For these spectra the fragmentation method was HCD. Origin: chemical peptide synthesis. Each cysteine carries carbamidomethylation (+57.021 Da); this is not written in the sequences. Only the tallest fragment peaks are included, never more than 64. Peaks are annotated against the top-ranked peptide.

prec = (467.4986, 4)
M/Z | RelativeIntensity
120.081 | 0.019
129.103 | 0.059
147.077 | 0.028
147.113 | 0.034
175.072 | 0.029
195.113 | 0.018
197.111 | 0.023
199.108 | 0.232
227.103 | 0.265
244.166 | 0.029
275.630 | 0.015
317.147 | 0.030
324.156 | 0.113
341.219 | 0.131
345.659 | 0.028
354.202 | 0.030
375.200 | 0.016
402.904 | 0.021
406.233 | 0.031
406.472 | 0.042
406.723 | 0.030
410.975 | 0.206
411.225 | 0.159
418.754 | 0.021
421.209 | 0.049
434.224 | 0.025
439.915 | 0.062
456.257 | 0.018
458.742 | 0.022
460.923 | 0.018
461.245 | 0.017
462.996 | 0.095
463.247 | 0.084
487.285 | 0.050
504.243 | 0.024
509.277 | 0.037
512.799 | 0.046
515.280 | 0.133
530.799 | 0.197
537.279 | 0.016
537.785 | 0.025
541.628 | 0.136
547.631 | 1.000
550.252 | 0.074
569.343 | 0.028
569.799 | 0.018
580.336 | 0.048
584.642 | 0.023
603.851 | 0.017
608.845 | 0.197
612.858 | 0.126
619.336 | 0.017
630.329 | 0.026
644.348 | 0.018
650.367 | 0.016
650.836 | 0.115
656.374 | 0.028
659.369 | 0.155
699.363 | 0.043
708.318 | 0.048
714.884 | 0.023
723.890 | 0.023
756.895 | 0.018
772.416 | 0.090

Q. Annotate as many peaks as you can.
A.
129.103,y1-H2O+
147.113,y1+
195.113,int(PP)
199.108,a2+
227.103,b2+
244.166,y2+
324.156,b3+
341.219,y3+
354.202,y9+++
406.233,y11+++
410.975,y15++++
411.225,y15++++ iso1
418.754,y7++
421.209,b4+
434.224,b12+++
439.915,y12+++
462.996,parent-H2O++++
463.247,parent-NH3++++
487.285,y8++
515.280,y14+++
530.799,y9++
547.631,y15+++
550.252,b5+
580.336,y10++
608.845,y11++
650.367,y12-H2O++
650.836,b12++
659.369,y12++
699.363,b13++
708.318,b7+
714.884,y13-H2O++
723.890,y13++
772.416,y14++

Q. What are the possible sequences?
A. {"PEPPETGVSHLRPEPPK": 0.99}